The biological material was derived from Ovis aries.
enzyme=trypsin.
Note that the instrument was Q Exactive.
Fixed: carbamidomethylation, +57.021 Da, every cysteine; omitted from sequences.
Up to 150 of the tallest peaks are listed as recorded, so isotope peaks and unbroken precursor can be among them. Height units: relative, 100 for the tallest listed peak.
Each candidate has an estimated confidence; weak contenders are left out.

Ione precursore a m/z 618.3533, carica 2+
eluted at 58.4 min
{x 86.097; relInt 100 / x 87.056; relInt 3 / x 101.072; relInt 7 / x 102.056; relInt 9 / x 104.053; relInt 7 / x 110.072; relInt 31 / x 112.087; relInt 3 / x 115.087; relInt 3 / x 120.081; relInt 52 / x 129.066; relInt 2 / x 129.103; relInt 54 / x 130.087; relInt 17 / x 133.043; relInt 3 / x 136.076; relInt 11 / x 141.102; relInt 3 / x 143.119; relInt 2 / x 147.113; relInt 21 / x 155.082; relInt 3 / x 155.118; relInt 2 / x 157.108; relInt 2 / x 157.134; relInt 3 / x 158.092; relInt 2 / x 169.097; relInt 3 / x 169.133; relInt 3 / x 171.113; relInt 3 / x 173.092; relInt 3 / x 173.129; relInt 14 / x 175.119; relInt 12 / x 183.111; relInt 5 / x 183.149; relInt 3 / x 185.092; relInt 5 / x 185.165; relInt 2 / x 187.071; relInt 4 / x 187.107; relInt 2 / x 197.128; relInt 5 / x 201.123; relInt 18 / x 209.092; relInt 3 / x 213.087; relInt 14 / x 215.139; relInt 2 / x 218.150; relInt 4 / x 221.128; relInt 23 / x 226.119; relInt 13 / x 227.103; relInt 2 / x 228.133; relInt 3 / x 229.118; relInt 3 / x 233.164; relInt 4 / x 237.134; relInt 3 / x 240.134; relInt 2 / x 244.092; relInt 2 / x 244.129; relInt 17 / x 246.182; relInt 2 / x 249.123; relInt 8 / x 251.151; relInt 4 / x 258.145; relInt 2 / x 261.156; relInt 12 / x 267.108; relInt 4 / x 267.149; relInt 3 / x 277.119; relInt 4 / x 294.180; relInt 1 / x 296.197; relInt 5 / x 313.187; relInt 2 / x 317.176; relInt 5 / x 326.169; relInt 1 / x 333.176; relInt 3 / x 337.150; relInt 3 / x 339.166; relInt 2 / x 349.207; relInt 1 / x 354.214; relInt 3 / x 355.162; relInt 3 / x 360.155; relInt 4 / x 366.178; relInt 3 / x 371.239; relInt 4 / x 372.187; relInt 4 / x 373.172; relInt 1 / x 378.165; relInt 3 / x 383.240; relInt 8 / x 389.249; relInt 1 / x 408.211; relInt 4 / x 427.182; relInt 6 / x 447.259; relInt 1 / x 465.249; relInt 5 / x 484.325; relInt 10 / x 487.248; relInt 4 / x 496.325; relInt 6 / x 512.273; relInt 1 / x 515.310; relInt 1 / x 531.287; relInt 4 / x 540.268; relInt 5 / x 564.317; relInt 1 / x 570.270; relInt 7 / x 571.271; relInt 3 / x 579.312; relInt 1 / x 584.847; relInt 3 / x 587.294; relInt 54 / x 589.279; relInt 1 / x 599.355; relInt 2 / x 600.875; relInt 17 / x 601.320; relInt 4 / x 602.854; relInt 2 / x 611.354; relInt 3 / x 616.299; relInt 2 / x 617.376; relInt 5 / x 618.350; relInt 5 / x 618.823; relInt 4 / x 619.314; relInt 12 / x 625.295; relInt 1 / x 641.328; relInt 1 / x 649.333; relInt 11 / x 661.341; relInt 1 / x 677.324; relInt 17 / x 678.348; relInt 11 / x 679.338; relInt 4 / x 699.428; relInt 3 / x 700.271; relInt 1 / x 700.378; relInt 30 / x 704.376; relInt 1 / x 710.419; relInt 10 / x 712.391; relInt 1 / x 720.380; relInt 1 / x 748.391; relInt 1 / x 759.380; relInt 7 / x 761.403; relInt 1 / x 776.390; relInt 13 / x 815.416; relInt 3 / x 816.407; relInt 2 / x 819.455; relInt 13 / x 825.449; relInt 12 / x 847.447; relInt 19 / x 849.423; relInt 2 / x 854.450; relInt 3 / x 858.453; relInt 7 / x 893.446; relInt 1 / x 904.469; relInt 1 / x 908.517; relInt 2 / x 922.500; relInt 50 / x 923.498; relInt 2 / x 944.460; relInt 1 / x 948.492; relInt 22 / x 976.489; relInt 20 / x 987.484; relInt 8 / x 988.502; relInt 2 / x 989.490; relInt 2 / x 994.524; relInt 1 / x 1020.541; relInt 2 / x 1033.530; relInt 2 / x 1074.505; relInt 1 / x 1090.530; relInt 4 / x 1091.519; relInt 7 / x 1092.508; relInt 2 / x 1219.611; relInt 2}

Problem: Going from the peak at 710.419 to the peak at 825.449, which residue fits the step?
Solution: The interval measures 115.030 and matches aspartate (D), residue mass 115.027.

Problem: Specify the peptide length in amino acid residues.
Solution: Residue count: 11.

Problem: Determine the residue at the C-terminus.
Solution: K, lysine.

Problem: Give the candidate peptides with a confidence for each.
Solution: LSIPDVDLHVK
Confidence: confident

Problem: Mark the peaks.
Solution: 86.10 imm L/I, 110.07 imm H, 129.10 y1-H2O, 130.09 y1-NH3, 147.11 y1, 173.13 a2, 183.11 b2-H2O, 201.12 b2, 246.18 y2, 296.20 b3-H2O, 326.17 internal-IPD, 366.18 internal-DLH, 383.24 y3, 427.18 internal-PDVD, 465.25 internal-VDLH, 496.33 y4, 540.27 internal-PDVDL, 611.35 y5, 618.35 precursor²⁺, 677.32 internal-PDVDLH, 710.42 y6, 825.45 y7, 922.50 y8, 923.50 y8 M+1
Another precursor seems to contribute: TFEVCDLPVR [z=2] - 175.12 y1, 249.12 b2, 371.24 y3, 378.17 b3, 484.33 y4, 599.36 y5, 759.38 y6, 858.45 y7